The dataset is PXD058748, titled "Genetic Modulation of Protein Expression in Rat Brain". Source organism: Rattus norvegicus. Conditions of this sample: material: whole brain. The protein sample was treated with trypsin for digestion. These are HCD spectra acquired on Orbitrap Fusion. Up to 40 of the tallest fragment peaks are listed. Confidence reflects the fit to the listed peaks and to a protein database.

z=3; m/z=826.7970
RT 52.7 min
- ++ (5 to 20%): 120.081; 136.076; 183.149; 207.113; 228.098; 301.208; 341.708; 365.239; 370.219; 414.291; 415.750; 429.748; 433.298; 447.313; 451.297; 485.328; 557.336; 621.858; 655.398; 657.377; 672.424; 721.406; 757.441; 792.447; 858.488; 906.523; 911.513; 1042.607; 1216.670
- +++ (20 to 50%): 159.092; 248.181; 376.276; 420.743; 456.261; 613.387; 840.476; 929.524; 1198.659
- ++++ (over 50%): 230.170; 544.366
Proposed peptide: [TMT6plex]-AIAQSGTALSSWAVSFQPAK[TMT6plex]
Assignment confidence: firm
Molecular formula: C107[13C]8H182N26[15N]2O32
Monoisotopic mass: 2477.3684 Da
Mass error: +0.3 ppm
Cleavages seen: 14 of 19
Protein match: Neuroligin-1 (Nlgn1, Q62765)
Residues: 312-331
Protein's organism: Rattus norvegicus
Measured neutral mass: 2477.369 Da
Explained peaks: y1 +K[TMT6plex] 376.28, y2 +A 447.31, y3 +P 544.37, y4 +Q 672.42, y6 +SF 906.52, b1 +[TMT6plex]-A 301.21, b2 +I 414.29, b3 +A 485.33, b4 +Q 613.39, b6 +SG 757.44, b7 +T 858.49, b8 +A 929.52, b9 +L 1042.61, b11 +SS 1216.67, y4-17 655.40, b7-18 840.48, b8-18 911.51, b11-18 1198.66, immonium F 120.08, immonium W 159.09, intact tag 230.17